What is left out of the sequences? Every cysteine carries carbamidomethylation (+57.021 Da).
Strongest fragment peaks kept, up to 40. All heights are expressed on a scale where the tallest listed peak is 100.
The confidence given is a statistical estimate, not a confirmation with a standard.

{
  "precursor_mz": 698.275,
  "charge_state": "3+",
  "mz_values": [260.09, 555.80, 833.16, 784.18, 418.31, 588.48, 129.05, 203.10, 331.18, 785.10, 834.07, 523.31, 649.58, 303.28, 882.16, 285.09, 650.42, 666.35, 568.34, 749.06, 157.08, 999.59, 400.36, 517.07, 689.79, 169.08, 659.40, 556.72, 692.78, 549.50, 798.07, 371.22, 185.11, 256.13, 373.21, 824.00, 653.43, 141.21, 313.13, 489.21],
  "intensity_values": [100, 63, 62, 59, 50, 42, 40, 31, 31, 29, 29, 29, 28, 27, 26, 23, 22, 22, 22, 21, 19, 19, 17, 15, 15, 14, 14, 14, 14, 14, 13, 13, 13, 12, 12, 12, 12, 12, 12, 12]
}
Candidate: SDGAPAS[Phospho]DSKPGSS[Phospho]EAAPSSK 25% or SDGAPASDS[Phospho]KPGSS[Phospho]EAAPSSK 20% or SDGAPAS[Phospho]DSKPGS[Phospho]SEAAPSSK 20% or SDGAPASDS[Phospho]KPGS[Phospho]SEAAPSSK 20%
Localization is not certain.
Protein match: Brain acid soluble protein 1 (BASP1, P80723) | Precursor neutral mass: 2091.803 Da
Ions assigned for the first candidate: 185.11 b(2)-H2O; 203.10 b(2); 260.09 b(3); 303.28 y(3)-H2O or a(4); 313.13 b(4)-H2O; 331.18 b(4); 418.31 y(4); 489.21 y(5); 549.50 y(11)²⁺; 555.80 y(17)-H3PO4³⁺ or y(16)³⁺; 568.34 b(7)-H3PO4; 588.48 y(17)³⁺; 666.35 b(7); 749.06 y(15)-H3PO4²⁺; 798.07 y(15)²⁺; 833.16 y(17)-H3PO4²⁺ or y(16)²⁺; 882.16 y(17)²⁺; 999.59 y(11)-H3PO4

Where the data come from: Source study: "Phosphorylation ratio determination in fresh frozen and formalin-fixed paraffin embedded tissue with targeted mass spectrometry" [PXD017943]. Taxon: Homo sapiens. Experimental condition: material: fresh frozen brain tissue; clinical group: normal brain. Run on Orbitrap Fusion Lumos. Fragment tolerance: 0.5 m/z.